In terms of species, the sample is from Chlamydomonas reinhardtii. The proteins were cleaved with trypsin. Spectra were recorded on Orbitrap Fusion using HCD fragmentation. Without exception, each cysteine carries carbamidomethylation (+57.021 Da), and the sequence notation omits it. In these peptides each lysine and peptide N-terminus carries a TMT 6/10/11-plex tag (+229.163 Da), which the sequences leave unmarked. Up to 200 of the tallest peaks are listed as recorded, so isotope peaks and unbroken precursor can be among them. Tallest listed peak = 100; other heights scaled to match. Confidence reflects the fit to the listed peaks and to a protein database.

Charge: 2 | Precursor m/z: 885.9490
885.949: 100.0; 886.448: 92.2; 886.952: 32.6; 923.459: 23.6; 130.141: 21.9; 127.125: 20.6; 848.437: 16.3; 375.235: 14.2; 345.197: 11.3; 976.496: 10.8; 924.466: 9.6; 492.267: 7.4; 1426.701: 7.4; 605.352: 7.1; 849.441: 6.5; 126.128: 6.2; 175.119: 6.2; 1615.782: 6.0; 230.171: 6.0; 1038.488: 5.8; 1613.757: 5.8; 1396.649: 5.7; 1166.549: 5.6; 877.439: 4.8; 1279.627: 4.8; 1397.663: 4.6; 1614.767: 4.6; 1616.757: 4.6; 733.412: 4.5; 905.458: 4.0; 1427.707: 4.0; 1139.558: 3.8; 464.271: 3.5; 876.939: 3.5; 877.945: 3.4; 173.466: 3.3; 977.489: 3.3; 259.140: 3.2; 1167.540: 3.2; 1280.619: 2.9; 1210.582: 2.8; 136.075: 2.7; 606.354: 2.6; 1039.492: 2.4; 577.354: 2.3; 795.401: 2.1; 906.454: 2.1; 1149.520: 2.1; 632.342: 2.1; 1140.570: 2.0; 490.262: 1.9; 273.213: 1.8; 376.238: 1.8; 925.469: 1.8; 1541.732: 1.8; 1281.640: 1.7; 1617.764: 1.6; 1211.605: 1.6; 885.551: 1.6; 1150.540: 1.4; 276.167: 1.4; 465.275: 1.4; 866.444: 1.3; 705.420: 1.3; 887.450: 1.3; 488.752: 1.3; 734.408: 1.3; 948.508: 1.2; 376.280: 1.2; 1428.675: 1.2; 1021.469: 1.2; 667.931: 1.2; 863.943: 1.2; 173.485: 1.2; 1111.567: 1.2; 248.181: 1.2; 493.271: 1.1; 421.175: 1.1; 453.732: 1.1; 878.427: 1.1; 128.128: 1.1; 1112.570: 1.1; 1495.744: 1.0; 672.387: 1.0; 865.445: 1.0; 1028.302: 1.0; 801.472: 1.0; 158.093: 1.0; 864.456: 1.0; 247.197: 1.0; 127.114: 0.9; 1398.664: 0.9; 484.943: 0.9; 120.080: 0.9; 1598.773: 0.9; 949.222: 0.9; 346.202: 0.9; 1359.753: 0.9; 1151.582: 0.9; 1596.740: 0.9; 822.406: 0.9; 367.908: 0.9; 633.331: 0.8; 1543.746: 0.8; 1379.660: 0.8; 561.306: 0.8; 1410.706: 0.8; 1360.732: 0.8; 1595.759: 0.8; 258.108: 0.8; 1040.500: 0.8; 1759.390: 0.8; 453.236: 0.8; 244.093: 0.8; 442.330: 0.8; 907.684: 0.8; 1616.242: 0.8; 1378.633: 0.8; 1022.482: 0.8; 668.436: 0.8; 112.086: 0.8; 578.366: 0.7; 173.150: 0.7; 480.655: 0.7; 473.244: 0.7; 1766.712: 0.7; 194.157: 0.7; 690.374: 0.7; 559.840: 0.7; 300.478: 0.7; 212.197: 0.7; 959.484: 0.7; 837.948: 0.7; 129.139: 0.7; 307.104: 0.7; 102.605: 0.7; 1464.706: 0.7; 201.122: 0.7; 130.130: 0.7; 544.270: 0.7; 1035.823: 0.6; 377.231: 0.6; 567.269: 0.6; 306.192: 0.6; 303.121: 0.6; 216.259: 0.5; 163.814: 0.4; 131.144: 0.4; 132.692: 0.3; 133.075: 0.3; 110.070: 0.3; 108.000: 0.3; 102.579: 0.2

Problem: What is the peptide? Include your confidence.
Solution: DFLQDGAYAADVTR (99%)

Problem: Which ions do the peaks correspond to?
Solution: {"175.119": "y(1)+", "276.167": "y(2)+", "375.235": "y(3)+", "490.262": "y(4)+", "561.306": "y(5)+", "632.342": "y(6)+", "795.401": "y(7)+", "866.444": "y(8)+", "923.459": "y(9)+", "1038.488": "y(10)+", "1166.549": "y(11)+", "1279.627": "y(12)+", "1426.701": "y(13)+", "345.197": "b(1)+", "492.267": "b(2)+", "605.352": "b(3)+", "733.412": "b(4)+", "848.437": "b(5)+", "905.458": "b(6)+", "976.496": "b(7)+", "1139.558": "b(8)+", "1210.582": "b(9)+", "1281.640": "b(10)+", "1396.649": "b(11)+", "1495.744": "b(12)+", "158.093": "y(1)-NH3+", "259.140": "y(2)-NH3+", "544.270": "y(5)-NH3+", "1021.469": "y(10)-NH3+", "1149.520": "y(11)-NH3+", "464.271": "a(2)+", "577.354": "a(3)+", "1111.567": "a(8)+", "876.939": "precursor-H2O++", "877.439": "precursor-NH3++", "885.949": "precursor++", "201.122": "int(VT)", "244.093": "int(QD)", "258.108": "int(AAD)", "421.175": "int(YAAD)", "112.086": "Imm-R-NH3", "120.080": "Imm-F", "136.075": "Imm-Y", "230.171": "cleaved tag", "126.128": "reporter ion", "127.125": "reporter ion", "128.128": "reporter ion", "129.139": "reporter ion", "130.130": "reporter ion", "130.141": "reporter ion", "131.144": "reporter ion", "346.202": "b(1)+ M+1", "376.238": "y(3)+ M+1", "465.275": "a(2)+ M+1", "493.271": "b(2)+ M+1", "606.354": "b(3)+ M+1", "849.441": "b(5)+ M+1", "877.945": "precursor-NH3++ M+1", "886.448": "precursor++ M+1", "886.952": "precursor++ M+2", "887.450": "precursor++ M+3", "906.454": "b(6)+ M+1", "924.466": "y(9)+ M+1", "925.469": "y(9)+ M+2", "1039.492": "y(10)+ M+1", "1040.500": "y(10)+ M+2", "1112.570": "a(8)+ M+1", "1140.570": "b(8)+ M+1", "1397.663": "b(11)+ M+1", "1398.664": "b(11)+ M+2", "1427.707": "y(13)+ M+1"}

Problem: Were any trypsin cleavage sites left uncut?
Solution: No missed sites.

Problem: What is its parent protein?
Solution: ShKT domain-containing protein (CHLRE_04g218500v5, A0A2K3DU29), residues 196 to 209.

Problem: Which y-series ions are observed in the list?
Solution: y1, y2, y3, y4, y5, y6, y7, y8, y9, y10, y11, y12 and y13.

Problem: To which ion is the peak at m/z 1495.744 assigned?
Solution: m/z 1495.744 is b(12)+: the first 12 residues (DFLQDGAYAADV), charge 1+.